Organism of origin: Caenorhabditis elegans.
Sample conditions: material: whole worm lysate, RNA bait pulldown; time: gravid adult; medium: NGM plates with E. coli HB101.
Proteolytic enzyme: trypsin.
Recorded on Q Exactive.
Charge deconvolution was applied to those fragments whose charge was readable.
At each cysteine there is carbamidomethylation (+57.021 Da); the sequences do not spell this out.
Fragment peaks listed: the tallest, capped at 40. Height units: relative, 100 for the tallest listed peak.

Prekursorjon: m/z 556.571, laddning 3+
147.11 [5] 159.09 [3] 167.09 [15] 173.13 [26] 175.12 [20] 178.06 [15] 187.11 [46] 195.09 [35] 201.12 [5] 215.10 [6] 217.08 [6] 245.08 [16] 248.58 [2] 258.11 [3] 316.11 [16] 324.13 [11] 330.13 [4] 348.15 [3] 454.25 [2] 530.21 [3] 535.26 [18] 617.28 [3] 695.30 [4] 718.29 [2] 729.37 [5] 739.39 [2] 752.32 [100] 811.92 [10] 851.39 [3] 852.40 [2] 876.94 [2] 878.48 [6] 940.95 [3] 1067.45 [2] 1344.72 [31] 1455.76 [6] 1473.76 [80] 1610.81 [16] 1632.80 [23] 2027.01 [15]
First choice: DVDEAADTVGCCSLR
Est. probability: 99%
PTMs: only the fixed ones; Monoisotopic mass: 1666.6927 Da; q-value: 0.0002; Organism: Caenorhabditis elegans; Observed mass: 1666.691 Da; Order not shown by the fragments: D1-V2, E4-A5, D7-T8, C12-L14
Matched peaks: 175.12 [y1]; 187.11 [a2]; 215.10 [b2]; 258.11 [internal AAD]; 316.11 [internal DEA]; 330.13 [b3]; 348.15 [y5^2]; 530.21 [b5]; 535.26 [y4]; 695.30 [y5]; 752.32 [y6]; 851.39 [y7]; 1067.45 [y9]